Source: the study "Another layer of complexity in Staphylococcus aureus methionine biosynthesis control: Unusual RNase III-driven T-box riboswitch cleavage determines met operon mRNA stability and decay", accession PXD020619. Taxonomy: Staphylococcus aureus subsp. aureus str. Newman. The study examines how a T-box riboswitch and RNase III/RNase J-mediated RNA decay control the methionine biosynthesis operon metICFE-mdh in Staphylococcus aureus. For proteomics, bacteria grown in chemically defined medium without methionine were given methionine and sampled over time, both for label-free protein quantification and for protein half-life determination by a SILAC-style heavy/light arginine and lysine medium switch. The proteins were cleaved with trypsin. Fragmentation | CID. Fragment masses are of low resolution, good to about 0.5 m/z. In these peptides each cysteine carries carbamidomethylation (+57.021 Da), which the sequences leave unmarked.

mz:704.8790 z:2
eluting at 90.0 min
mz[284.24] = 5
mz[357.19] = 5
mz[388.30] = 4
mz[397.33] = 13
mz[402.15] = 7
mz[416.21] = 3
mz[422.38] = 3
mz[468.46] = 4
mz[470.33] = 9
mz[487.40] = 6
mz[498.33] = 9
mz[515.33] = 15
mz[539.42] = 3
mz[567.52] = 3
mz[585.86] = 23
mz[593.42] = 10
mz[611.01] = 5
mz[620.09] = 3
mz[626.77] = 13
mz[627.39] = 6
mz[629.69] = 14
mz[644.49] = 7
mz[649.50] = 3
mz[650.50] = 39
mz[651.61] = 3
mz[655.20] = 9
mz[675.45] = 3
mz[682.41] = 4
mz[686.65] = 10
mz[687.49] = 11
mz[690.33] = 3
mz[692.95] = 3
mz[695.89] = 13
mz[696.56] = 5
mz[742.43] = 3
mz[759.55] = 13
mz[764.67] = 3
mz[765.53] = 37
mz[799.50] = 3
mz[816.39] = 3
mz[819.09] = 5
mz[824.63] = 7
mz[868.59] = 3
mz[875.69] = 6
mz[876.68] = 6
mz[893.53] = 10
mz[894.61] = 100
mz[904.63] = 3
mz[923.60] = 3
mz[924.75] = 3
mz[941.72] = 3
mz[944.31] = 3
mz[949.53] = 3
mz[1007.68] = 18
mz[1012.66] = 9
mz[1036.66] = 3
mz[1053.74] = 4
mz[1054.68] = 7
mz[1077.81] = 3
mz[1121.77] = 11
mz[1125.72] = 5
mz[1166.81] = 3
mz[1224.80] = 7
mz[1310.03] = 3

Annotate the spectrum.
y8 at 894.61; y6 at 650.50; y7 at 765.53; y9 at 1007.68; b5 at 515.33; precursor-H2O(2+) at 695.89; b7 at 759.55; y3 at 397.33; y10 at 1121.77; y5 at 593.42; b10 at 1012.66; b5-NH3 at 498.33; b4 at 402.15; b6 at 644.49; b12 at 1224.80; a5 at 487.40; b6-NH3 at 627.39; y2 at 284.24; b11 at 1125.72; b7-NH3 at 742.43; b8-NH3 at 799.50; y6 13C at 651.61; b8 at 816.39

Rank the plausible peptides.
VGMNIEDGPVLVR(+10.01)
Confidence in the match: confident

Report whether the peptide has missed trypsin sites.
None.

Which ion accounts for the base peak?
The signal at m/z 894.61 corresponds to y8, namely the last 8 residues (EDGPVLVR), charge 1+.